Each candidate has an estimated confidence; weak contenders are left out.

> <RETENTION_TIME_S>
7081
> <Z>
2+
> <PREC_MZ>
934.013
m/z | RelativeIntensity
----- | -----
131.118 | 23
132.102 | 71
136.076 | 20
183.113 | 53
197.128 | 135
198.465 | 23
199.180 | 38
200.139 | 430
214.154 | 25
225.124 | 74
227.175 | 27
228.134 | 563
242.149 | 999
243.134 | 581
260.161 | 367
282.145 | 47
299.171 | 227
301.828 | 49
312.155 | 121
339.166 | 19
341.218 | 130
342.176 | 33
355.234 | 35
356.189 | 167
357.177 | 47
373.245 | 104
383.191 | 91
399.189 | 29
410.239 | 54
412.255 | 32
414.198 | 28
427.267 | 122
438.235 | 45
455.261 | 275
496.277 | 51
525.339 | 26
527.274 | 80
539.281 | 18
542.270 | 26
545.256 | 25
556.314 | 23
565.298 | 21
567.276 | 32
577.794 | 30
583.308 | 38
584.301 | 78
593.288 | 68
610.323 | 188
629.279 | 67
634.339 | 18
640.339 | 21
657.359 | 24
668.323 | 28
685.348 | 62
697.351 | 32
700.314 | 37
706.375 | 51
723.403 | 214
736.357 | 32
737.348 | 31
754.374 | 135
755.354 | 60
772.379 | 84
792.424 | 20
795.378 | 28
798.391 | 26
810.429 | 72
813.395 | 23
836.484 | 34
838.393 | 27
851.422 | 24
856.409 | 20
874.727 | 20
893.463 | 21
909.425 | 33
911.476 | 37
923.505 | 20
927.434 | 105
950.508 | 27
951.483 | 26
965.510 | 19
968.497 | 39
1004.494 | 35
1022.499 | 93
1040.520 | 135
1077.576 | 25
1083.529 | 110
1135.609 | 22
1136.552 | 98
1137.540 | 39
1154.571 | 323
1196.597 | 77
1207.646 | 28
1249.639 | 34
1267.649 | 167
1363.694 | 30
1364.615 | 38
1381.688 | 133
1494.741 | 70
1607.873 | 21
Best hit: NIAGVETSPVDALNLLQL (high, 99%)
Modifications: none | Elemental formula: C82H139N21O28 | Share of listed intensity explained: 72% | Bonds covered: 15 of 17 | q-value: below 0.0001 | Protein: Large ribosomal subunit protein uL4 C-terminal domain-containing protein (SMACR_02606, A0A8S9A057) | Protein positions: 226-243 | Organism: Sordaria macrospora | Precursor neutral mass: 1866.011 Da | Termini: one end was not made by the enzyme | Stretches of unproven order: N1-I2, P9-V10
Ion assignments: 132.102: y1, 197.128: int(PV), 199.180: int(LL-CO), 200.139: a2, 227.175: int(LL), 228.134: b2, 242.149: y2-H2O, 243.134: y2-NH3, 260.161: y2, 282.145: b3-NH3, 299.171: b3, 312.155: int(PVD), 339.166: b4-NH3, 341.218: int(LNL), 355.234: y3-H2O, 356.189: b4, 357.177: int(AGVE), 373.245: y3, 383.191: int(PVDA), 399.189: int(SPVD), 412.255: int(ALNL), 414.198: int(DALN), 427.267: a5, 438.235: b5-NH3, 455.261: b5, 496.277: int(PVDAL), 567.276: b6-NH3, 584.301: b6, 657.359: a7, 668.323: b7-NH3, 685.348: b7, 754.374: b8-H2O, 755.354: b8-NH3, 772.379: b8, 851.422: b9-H2O, 950.508: b10-H2O, 951.483: b10-NH3, 968.497: b10, 1083.529: b11, 1136.552: b12-H2O, 1137.540: b12-NH3, 1154.571: b12, 1249.639: b13-H2O, 1267.649: b13, 1363.694: b14-H2O, 1381.688: b14, 1607.873: b16

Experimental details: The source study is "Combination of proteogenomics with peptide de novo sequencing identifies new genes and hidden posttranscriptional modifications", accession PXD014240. This one is from Sordaria macrospora. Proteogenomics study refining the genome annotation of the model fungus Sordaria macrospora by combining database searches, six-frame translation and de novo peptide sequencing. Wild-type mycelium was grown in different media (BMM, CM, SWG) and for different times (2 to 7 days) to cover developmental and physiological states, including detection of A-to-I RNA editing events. Sample details: strain: R19027 (wild type); genotype: wild type; genome: PRJNA391581; material: mycelium; time: 7 days; medium: BMM liquid medium; method: trypsin digestion, pH 8. Proteins were subjected to digestion with trypsin.